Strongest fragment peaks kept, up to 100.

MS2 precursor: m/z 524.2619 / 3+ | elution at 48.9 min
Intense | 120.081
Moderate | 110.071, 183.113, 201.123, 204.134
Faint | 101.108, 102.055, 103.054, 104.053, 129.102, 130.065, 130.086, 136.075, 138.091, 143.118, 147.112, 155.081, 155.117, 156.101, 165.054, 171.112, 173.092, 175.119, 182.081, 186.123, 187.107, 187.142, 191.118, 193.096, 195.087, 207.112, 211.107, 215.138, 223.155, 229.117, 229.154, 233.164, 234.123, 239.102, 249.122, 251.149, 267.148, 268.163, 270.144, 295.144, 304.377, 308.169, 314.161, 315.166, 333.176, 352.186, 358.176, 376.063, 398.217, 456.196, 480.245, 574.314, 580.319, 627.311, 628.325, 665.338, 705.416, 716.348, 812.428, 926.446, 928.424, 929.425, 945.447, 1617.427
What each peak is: 120.081 imm F | 110.071 imm H | 204.134 y2 | 201.123 a2 | 315.166 y3-H2O | 129.102 y1-H2O | 147.112 y1 | 480.245 y4 | 333.176 y3 | 229.117 b2 | 398.217 internal-FLH | 251.149 internal-LH | 102.055 a1 | 926.446 b8-H2O | 945.447 y8 | 130.086 y1-NH3 | 195.087 internal-HG | 267.148 internal-FF-CO | 665.338 b6-H2O | 627.311 y5 | 211.107 b2-H2O | 186.123 y2-H2O | 187.107 y2-NH3 | 308.169 internal-LHG | 314.161 y5 2+ | 929.425 y8-NH3 iso1 | 928.424 y8-NH3 | 295.144 internal-FF | 456.196 internal-HGFN | 358.176 b3-H2O | 223.155 internal-LH-CO | 101.108 imm K
ID: EVFLHGFNFFEGK
Confidence: firm
Formula: C77H103N17O19
Precursor error: +1.4 ppm
Intensity explained: 66%
Bond coverage: 7 of 12
Source protein: Uncharacterized protein (PCOR1329_LOCUS67577, A0ABN9WI66)
Protein positions: 262-274
Neutral mass: 1569.764 Da
Stretches of unproven order: E1-V2, F3-H5, G6-N8

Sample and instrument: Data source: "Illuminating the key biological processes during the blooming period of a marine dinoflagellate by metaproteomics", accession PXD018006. The sample is from Prorocentrum donghaiense. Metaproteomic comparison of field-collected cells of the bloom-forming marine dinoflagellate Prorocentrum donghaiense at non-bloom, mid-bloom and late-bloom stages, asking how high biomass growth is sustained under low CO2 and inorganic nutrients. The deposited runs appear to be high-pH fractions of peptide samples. Protease used: trypsin. Recorded with HCD fragmentation (instrument: Q Exactive HF).